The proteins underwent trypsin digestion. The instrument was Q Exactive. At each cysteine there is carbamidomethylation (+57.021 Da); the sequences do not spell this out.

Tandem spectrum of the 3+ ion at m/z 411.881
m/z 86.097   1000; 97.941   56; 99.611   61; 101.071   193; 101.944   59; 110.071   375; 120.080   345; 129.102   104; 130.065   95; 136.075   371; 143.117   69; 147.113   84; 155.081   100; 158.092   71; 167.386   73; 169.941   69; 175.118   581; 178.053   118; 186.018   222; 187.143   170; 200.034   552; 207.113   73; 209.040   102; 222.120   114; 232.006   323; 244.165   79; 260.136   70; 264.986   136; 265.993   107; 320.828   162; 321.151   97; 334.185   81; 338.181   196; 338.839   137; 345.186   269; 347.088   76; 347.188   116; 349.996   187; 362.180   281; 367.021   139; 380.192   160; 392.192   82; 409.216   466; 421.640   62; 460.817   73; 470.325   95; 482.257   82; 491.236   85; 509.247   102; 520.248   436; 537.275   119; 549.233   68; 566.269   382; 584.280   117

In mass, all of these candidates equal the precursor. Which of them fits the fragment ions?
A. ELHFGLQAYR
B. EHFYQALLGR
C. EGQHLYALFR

A (ELHFGLQAYR).

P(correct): 0.99
Explained peaks: 86.097: immonium L/I, 175.118: y1, 409.216: y3, 520.248: y4-NH3, 566.269: b5-H2O, 110.071: immonium H, 136.075: immonium Y, 120.080: immonium F, 362.180: b3-H2O, 338.181: y2, 101.071: immonium Q, 380.192: b3, 537.275: y4, 584.280: b5, 509.247: b4-H2O, 321.151: y2-NH3, 392.192: y3-NH3, 158.092: y1-NH3